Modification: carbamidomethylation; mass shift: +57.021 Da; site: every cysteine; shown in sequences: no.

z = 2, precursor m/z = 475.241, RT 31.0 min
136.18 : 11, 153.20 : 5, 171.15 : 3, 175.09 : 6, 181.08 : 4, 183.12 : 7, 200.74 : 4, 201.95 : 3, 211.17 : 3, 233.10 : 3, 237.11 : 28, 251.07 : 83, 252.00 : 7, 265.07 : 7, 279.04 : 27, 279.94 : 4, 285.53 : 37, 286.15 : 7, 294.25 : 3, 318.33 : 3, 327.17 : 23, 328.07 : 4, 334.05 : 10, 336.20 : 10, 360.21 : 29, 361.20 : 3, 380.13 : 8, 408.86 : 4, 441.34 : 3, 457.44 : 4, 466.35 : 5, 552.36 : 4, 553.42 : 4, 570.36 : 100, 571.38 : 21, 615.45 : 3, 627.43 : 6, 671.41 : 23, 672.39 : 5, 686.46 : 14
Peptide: DYTPIGQR
Estimated probability: 0.99
Other candidates: none in contention
Share of listed intensity explained: 80%; Bonds covered: 5 of 7; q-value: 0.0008; Source protein: Citrate synthase (gltA, A0A1S1NWJ6); Species: Methylorubrum extorquens; Measured neutral mass: 948.467 Da
What each peak is: y5 at 570.36 | a2 at 251.07 | y5(2+) at 285.53 | y3 at 360.21 | y4(2+) at 237.11 | b2 at 279.04 | y6 at 671.41 | y6-H2O(2+) at 327.17 | y5 iso1 at 571.38 | immonium Y at 136.18 | y6(2+) at 336.20 | b3 at 380.13 | y2-NH3 at 286.15 | y1 at 175.09 | y6 iso1 at 672.39 | precursor-H2O(2+) at 466.35 | y5-H2O at 552.36 | y3 iso1 at 361.20

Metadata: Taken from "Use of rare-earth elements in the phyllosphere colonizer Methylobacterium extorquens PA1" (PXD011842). The biological material was derived from Methylorubrum extorquens PA1. Sample details: strain: PA1; material: bacterial cells; setting: in planta (Arabidopsis thaliana phyllosphere). The digesting enzyme was trypsin. Fragmentation was carried out by HCD, with Orbitrap Fusion as the instrument. MS2 resolution: low (0.5 m/z tolerance).